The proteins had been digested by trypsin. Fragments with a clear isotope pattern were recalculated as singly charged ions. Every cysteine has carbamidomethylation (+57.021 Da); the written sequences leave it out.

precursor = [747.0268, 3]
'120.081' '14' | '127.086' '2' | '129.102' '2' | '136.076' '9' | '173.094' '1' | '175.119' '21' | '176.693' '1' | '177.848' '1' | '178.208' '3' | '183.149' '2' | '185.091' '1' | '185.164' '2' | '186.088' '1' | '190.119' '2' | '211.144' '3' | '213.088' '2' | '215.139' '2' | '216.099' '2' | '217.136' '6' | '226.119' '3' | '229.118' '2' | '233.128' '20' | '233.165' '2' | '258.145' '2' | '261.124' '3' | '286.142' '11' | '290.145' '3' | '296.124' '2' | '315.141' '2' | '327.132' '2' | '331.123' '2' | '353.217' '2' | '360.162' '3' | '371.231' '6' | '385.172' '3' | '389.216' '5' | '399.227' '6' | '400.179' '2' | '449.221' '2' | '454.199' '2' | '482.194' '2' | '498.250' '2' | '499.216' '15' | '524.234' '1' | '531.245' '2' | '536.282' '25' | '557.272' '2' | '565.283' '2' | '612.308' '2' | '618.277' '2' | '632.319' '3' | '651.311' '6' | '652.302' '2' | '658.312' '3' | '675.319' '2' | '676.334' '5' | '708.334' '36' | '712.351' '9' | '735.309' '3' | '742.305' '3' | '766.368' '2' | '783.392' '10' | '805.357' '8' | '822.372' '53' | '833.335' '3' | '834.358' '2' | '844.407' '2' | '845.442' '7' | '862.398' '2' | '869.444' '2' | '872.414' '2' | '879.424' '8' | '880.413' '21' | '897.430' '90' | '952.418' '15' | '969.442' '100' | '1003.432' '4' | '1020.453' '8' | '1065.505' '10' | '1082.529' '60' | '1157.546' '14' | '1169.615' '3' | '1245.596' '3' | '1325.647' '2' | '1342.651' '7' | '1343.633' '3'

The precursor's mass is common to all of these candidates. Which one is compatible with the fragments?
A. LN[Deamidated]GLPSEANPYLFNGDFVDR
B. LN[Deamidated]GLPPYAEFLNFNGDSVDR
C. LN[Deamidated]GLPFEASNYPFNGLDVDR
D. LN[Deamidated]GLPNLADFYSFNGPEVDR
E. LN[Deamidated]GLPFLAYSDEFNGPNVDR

The peptide is LN[Deamidated]GLPSEANPYLFNGDFVDR (A). Counting the matched b and y ions gives 19 for A, 7 for B, 7 for C, 7 for D and 7 for E.

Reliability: 98%
Explained peaks: {"imm. F": 120.08, "imm. Y": 136.08, "y1": 175.12, "int(LP-28)": 183.15, "int(PS)": 185.09, "int(AN)": 186.09, "int(LP)": 211.14, "b2": 229.12, "int(PY-28)": 233.13, "a3": 258.15, "int(PY)": 261.12, "b3": 286.14, "y2": 290.15, "a4": 371.23, "int(PSEA)": 385.17, "y3": 389.22, "b4": 399.23, "int(PSEAN)": 499.22, "y4": 536.28, "y5": 651.31, "y6": 708.33, "b7": 712.35, "b8-17": 766.37, "b8": 783.39, "y7-17": 805.36, "y7": 822.37, "y15^2+": 872.41, "b9-18": 879.42, "b9-17": 880.41, "b9": 897.43, "y8-17": 952.42, "y8": 969.44, "y9-17": 1065.51, "y9": 1082.53, "b11": 1157.55, "y10": 1245.60, "y11": 1342.65}